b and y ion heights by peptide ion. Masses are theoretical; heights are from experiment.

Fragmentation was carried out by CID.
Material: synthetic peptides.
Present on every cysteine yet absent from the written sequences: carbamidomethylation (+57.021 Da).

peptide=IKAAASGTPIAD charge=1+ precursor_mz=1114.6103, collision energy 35
313.2234;1 "b(3)"
384.2605;2 "b(4)"
415.2187;9 "y(4)"
455.2976;4 "b(5)"
516.2664;1 "y(5)"
542.3297;6 "b(6)"
573.2878;1 "y(6)"
599.3511;3 "b(7)"
660.3199;5 "y(7)"
700.3988;77 "b(8)"
731.3570;7 "y(8)"
797.4516;2 "b(9)"
802.3941;7 "y(9)"
873.4312;7 "y(10)"
910.5356;45 "b(10)"
981.5728;100 "b(11)"
1001.5262;2 "y(11)"

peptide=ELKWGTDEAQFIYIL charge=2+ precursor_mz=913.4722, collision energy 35
371.2289;4 "b(3)"
408.2493;14 "y(3)"
415.7058;1 "b(7)++"
480.2271;1 "b(8)++"
515.7457;1 "b(9)++"
521.3334;4 "y(4)"
557.3082;5 "b(4)"
579.7749;1 "b(10)++"
614.3297;4 "b(5)"
653.3091;5 "b(11)++"
668.4018;7 "y(5)"
709.8512;12 "b(12)++"
715.3774;3 "b(6)"
791.3828;87 "b(13)++"
792.4089;10 "y(13)++"
796.4603;10 "y(6)"
830.4043;15 "b(7)"
847.9249;100 "b(14)++"
867.4974;7 "y(7)"
959.4469;9 "b(8)"
996.5400;2 "y(8)"
1030.4840;15 "b(9)"
1111.5670;2 "y(9)"
1158.5426;22 "b(10)"
1212.6146;3 "y(10)"
1269.6361;6 "y(11)"
1305.6110;17 "b(11)"
1418.6951;62 "b(12)"
1455.7155;14 "y(12)"
1581.7584;20 "b(13)"
1583.8104;2 "y(13)"
1694.8424;1 "b(14)"

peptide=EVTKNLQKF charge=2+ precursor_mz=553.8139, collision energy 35
166.0863;7 "y(1)"
229.1183;10 "b(2)"
268.1656;1 "y(4)++"
294.1812;58 "y(2)"
325.1870;1 "y(5)++"
330.1660;3 "b(3)"
343.1976;2 "b(6)++"
389.2345;10 "y(6)++"
407.2269;2 "b(7)++"
422.2398;23 "y(3)"
439.7584;100 "y(7)++"
458.2609;6 "b(4)"
471.2744;42 "b(8)++"
489.2926;31 "y(8)++"
535.3239;10 "y(4)"
572.3038;4 "b(5)"
649.3668;47 "y(5)"
685.3879;14 "b(6)"
777.4617;36 "y(6)"
813.4465;53 "b(7)"
878.5094;58 "y(7)"
941.5414;10 "b(8)"
977.5778;1 "y(8)"

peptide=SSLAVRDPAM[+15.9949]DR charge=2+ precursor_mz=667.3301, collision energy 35
288.1554;1 "b(3)"
290.1459;1 "y(2)"
359.1925;1 "b(4)"
365.1981;1 "b(7)++"
437.1813;1 "y(3)"
449.2431;1 "b(9)++"
458.2609;1 "b(5)"
488.2375;1 "y(8)++"
508.2184;1 "y(4)"
580.2742;1 "b(11)++"
580.2980;1 "y(10)++"
605.2712;70 "y(5)"
614.3621;5 "b(6)"
623.8141;1 "y(11)++"
720.2981;2 "y(6)"
729.3890;100 "b(7)"
826.4418;1 "b(8)"
876.3992;1 "y(7)"
897.4789;1 "b(9)"
975.4677;1 "y(8)"
1044.5143;1 "b(10)"
1046.5048;1 "y(9)"
1159.5413;8 "b(11)"
1159.5889;8 "y(10)"

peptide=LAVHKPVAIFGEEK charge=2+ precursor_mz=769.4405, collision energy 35
276.1554;2 "y(2)"
284.1969;1 "b(3)"
373.2396;1 "b(7)++"
397.2082;1 "y(7)++"
405.1980;1 "y(3)"
421.2558;14 "b(4)"
462.2195;3 "y(4)"
465.3002;1 "b(9)++"
495.2687;1 "y(9)++"
538.8344;1 "b(10)++"
549.3508;20 "b(5)"
559.3162;2 "y(10)++"
609.2878;8 "y(5)"
627.8457;17 "y(11)++"
631.8664;2 "b(12)++"
646.4035;1 "b(6)"
677.3799;8 "y(12)++"
696.3877;4 "b(13)++"
712.8984;3 "y(13)++"
722.3719;3 "y(6)"
745.4719;2 "b(7)"
793.4091;4 "y(7)"
816.5090;2 "b(8)"
892.4775;1 "y(8)"
929.5931;7 "b(9)"
989.5302;100 "y(9)"
1076.6615;4 "b(10)"
1117.6252;20 "y(10)"
1133.6830;1 "b(11)"
1254.6841;4 "y(11)"
1262.7256;6 "b(12)"
1353.7526;1 "y(12)"
1391.7682;2 "b(13)"
1424.7897;1 "y(13)"

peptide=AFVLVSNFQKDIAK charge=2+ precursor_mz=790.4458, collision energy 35
318.1812;28 "b(3)"
331.2340;10 "y(3)"
431.2653;21 "b(4)"
446.2609;9 "y(4)"
482.2665;2 "y(8)++"
525.7825;3 "y(9)++"
530.3337;11 "b(5)"
567.8190;1 "b(10)++"
574.3559;8 "y(5)"
575.3168;12 "y(10)++"
617.3657;4 "b(6)"
625.3324;6 "b(11)++"
631.8588;27 "y(11)++"
681.3930;29 "y(12)++"
681.8745;29 "b(12)++"
702.4145;10 "y(6)"
717.3930;1 "b(13)++"
731.4086;1 "b(7)"
754.9272;2 "y(13)++"
849.4828;14 "y(7)"
878.4771;5 "b(8)"
963.5258;22 "y(8)"
1006.5356;4 "b(9)"
1050.5579;100 "y(9)"
1134.6306;4 "b(10)"
1149.6262;40 "y(10)"
1249.6576;25 "b(11)"
1262.7103;17 "y(11)"
1361.7787;4 "y(12)"
1362.7416;22 "b(12)"
1433.7787;15 "b(13)"

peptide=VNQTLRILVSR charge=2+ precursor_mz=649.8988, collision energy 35
214.1186;11 "b(2)"
262.1510;29 "y(2)"
294.1974;1 "y(5)++"
342.1772;12 "b(3)"
356.7086;2 "b(6)++"
361.2194;36 "y(3)"
372.2480;8 "y(6)++"
413.2507;3 "b(7)++"
428.7900;19 "y(7)++"
443.2249;9 "b(4)"
469.7927;6 "b(8)++"
474.3035;64 "y(4)"
479.3138;24 "y(8)++"
519.3269;11 "b(9)++"
543.3431;33 "y(9)++"
556.3090;8 "b(5)"
587.3875;78 "y(5)"
600.3646;24 "y(10)++"
712.4100;39 "b(6)"
743.4886;7 "y(6)"
825.4941;27 "b(7)"
856.5727;3 "y(7)"
938.5782;69 "b(8)"
957.6204;2 "y(8)"
1037.6466;97 "b(9)"
1085.6790;2 "y(9)"
1124.6786;100 "b(10)"
1199.7219;1 "y(10)"

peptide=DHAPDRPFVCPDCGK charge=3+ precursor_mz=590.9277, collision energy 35
204.1343;1 "y(2)"
211.0951;1 "b(4)++"
240.0996;1 "y(4)++"
253.0931;22 "b(2)"
268.6086;1 "b(5)++"
288.6259;1 "y(5)++"
324.1302;17 "b(3)"
346.6592;1 "b(6)++"
364.1649;11 "y(3)"
368.6413;1 "y(6)++"
421.1830;1 "b(4)"
468.7198;1 "b(8)++"
479.1919;1 "y(4)"
491.7097;6 "y(8)++"
518.2540;1 "b(9)++"
536.2100;1 "b(5)"
540.2361;1 "y(9)++"
576.2446;5 "y(5)"
598.2693;1 "b(10)++"
618.2866;6 "y(10)++"
646.7957;1 "b(11)++"
675.8001;3 "y(11)++"
692.3110;1 "b(6)"
704.3091;9 "b(12)++"
724.3265;100 "y(12)++"
736.2753;2 "y(6)"
759.8450;72 "y(13)++"
784.3245;1 "b(13)++"
812.8352;2 "b(14)++"
835.3437;1 "y(7)"
936.4323;1 "b(8)"
982.4121;1 "y(8)"
1035.5006;1 "b(9)"
1079.4648;1 "y(9)"
1195.5312;1 "b(10)"
1235.5659;1 "y(10)"

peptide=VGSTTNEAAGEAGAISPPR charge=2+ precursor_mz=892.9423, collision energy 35
272.1717;3 "y(2)"
345.1768;6 "b(4)"
369.2245;56 "y(3)"
446.2245;1 "b(5)"
449.2431;3 "y(9)++"
456.2565;100 "y(4)"
560.2675;5 "b(6)"
569.3406;36 "y(5)"
613.3122;4 "y(13)++"
640.3777;24 "y(6)"
670.3337;4 "y(14)++"
689.3101;15 "b(7)"
697.3992;47 "y(7)"
760.3472;47 "b(8)"
768.4363;46 "y(8)"
771.3813;5 "y(16)++"
831.3843;19 "b(9)"
843.4081;10 "y(18)++"
897.4789;1 "y(9)"
954.5003;91 "y(10)"
1017.4484;18 "b(11)"
1025.5375;61 "y(11)"
1088.4855;19 "b(12)"
1096.5746;56 "y(12)"
1145.5070;7 "b(13)"
1216.5441;13 "b(14)"
1225.6172;21 "y(13)"
1329.6281;70 "b(15)"
1339.6600;14 "y(14)"
1416.6602;44 "b(16)"
1440.7078;6 "y(15)"
1513.7129;3 "b(17)"
1541.7554;1 "y(16)"
1610.7656;2 "b(18)"

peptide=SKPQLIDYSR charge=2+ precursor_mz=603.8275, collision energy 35
175.1190;1 "y(1)"
216.1343;8 "b(2)"
262.1510;1 "y(2)"
277.6685;1 "b(5)++"
313.1870;1 "b(3)"
327.1663;1 "y(5)++"
334.2105;1 "b(6)++"
383.7083;1 "y(6)++"
391.7240;1 "b(7)++"
425.2143;15 "y(3)"
441.2456;1 "b(4)"
447.7376;1 "y(7)++"
473.2556;1 "b(8)++"
496.2640;100 "y(8)++"
516.7717;1 "b(9)++"
540.2413;8 "y(4)"
554.3297;2 "b(5)"
560.3115;2 "y(9)++"
653.3253;12 "y(5)"
667.4138;3 "b(6)"
766.4094;17 "y(6)"
782.4407;10 "b(7)"
894.4680;4 "y(7)"
945.5040;1 "b(8)"
991.5208;73 "y(8)"
1032.5360;1 "b(9)"

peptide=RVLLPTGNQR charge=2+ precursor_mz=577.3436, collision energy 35
175.1190;11 "y(1)"
256.1768;5 "b(2)"
288.1484;1 "y(5)++"
290.2025;1 "b(5)++"
303.1775;7 "y(2)"
336.6748;3 "y(6)++"
369.2371;18 "b(7)++"
369.2609;18 "b(3)"
393.2169;1 "y(7)++"
417.2205;4 "y(3)"
426.2585;2 "b(8)++"
449.7589;1 "y(8)++"
474.2419;7 "y(4)"
482.3449;100 "b(4)"
490.2878;6 "b(9)++"
499.2931;3 "y(9)++"
575.2896;1 "y(5)"
579.3977;1 "b(5)"
672.3423;66 "y(6)"
680.4454;15 "b(6)"
737.4669;12 "b(7)"
785.4265;22 "y(7)"
851.5098;21 "b(8)"
898.5105;37 "y(8)"
979.5684;24 "b(9)"
997.5789;55 "y(9)"

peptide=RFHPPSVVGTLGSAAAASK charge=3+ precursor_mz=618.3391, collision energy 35
221.1215;1 "b(3)++"
224.1317;1 "y(5)++"
234.1448;3 "y(2)"
269.6479;1 "b(4)++"
303.1663;1 "y(7)++"
304.1768;2 "b(2)"
305.1819;2 "y(3)"
318.1743;2 "b(5)++"
361.6903;5 "b(6)++"
376.2191;6 "y(4)"
388.2191;6 "y(9)++"
411.2245;23 "b(7)++"
438.7429;5 "y(10)++"
441.2357;40 "b(3)"
447.2562;14 "y(5)"
460.7587;32 "b(8)++"
467.2536;7 "y(11)++"
489.2694;17 "b(9)++"
516.7878;9 "y(12)++"
518.2933;13 "y(6)"
538.2885;5 "b(4)"
539.7933;44 "b(10)++"
596.3353;88 "b(11)++"
605.3253;29 "y(7)"
609.8381;20 "y(14)++"
624.8460;3 "b(12)++"
635.3412;2 "b(5)"
658.3644;5 "y(15)++"
662.3468;100 "y(8)"
668.3621;15 "b(13)++"
703.8806;11 "b(14)++"
706.8908;31 "y(16)++"
722.3733;4 "b(6)"
739.3992;16 "b(15)++"
774.9177;10 "b(16)++"
775.4203;27 "y(17)++"
775.4308;27 "y(9)"
810.4363;12 "b(17)++"
821.4417;16 "b(7)"
853.9523;10 "b(18)++"
876.4785;12 "y(10)"
920.5101;7 "b(8)"
933.5000;28 "y(11)"
977.5316;4 "b(9)"
1032.5684;6 "y(12)"
1078.5792;1 "b(10)"
1131.6368;1 "y(13)"
1218.6688;1 "y(14)"
1248.6848;1 "b(12)"
1406.7539;1 "b(14)"
1412.7744;1 "y(16)"